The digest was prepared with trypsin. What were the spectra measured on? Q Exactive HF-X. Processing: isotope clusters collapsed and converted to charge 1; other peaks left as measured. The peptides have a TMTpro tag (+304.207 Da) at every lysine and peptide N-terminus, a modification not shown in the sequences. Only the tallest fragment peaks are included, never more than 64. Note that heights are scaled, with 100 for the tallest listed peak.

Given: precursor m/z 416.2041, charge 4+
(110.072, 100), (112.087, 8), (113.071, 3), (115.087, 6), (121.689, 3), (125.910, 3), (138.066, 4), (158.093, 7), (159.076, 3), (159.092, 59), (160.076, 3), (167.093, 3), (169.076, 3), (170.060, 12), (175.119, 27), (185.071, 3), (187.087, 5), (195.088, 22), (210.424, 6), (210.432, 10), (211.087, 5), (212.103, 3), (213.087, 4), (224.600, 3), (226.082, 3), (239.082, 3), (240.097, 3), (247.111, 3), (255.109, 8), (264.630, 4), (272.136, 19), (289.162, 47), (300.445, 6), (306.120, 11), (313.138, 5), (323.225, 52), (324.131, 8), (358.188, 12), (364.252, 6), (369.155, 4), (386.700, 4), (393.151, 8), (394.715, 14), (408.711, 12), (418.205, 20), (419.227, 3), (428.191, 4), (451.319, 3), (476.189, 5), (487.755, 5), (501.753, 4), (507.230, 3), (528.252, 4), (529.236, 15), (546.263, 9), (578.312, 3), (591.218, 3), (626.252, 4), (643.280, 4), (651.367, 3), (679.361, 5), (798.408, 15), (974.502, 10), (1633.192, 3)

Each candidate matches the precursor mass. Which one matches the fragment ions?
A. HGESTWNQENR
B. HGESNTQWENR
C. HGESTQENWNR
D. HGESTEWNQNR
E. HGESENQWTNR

Best fit: A
Match counts for b and y ions: 7 for A, 4 for B, 4 for C, 4 for D and 3 for E.

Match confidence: confident, 99%
Fragment assignments: {"y1": 175.119, "y2": 289.162, "y3": 418.205, "y4": 546.263, "b4++": 358.188, "b5++": 408.711, "b6++": 501.753, "y1-NH3": 158.093, "y2-NH3": 272.136, "y4-H2O": 528.252, "y4-NH3": 529.236, "y4-H2O++": 264.630, "y5-NH3": 643.280, "b5-H2O": 798.408, "immonium H": 110.072, "immonium R-NH3": 112.087, "immonium W": 159.092}